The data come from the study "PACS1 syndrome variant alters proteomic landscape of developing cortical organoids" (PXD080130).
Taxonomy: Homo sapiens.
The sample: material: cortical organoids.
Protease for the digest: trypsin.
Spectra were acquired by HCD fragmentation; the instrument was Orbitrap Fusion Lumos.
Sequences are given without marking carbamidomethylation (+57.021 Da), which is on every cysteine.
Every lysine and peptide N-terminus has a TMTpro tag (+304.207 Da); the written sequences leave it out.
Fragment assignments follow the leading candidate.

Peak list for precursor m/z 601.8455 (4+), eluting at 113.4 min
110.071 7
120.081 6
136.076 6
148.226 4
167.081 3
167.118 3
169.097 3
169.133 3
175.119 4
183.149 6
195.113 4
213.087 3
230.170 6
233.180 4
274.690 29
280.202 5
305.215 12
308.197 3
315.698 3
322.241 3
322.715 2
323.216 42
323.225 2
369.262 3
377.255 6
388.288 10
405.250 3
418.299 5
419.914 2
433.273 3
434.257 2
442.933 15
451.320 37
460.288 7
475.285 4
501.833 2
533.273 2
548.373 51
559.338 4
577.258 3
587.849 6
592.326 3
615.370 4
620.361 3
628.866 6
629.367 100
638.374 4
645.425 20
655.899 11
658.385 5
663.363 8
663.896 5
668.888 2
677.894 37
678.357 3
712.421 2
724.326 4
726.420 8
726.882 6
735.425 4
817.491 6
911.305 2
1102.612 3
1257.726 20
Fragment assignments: y1 451.32; y2 548.37; y2(2+) 274.69; y3 645.43; y3(2+) 323.22; b1 418.30; b5(2+) 460.29; b7(2+) 559.34; b8(2+) 587.85; b9(2+) 678.36; b10(2+) 726.88; b9-H3PO4 1257.73; b9-H3PO4(2+) 629.37; b10-H3PO4(2+) 677.89; b11-H3PO4(2+) 726.42; int. PP-CO 167.12; int. PP 195.11; int. PPL 308.20; int. PPPL 405.25; F immonium 120.08; tag ion 305.22
Peptide matches:
#1 LTRPFPTGT[+79.9663]PPPLPPK, 99%
Chemical formula: C98[13C]14H181N22[15N]4O29P; Explained intensity: 68%; Cleavages seen: 9 of 15; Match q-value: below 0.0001; Measured neutral mass: 2403.353 Da; Order not shown by the fragments: T2-F5, P6-T7, P11-L13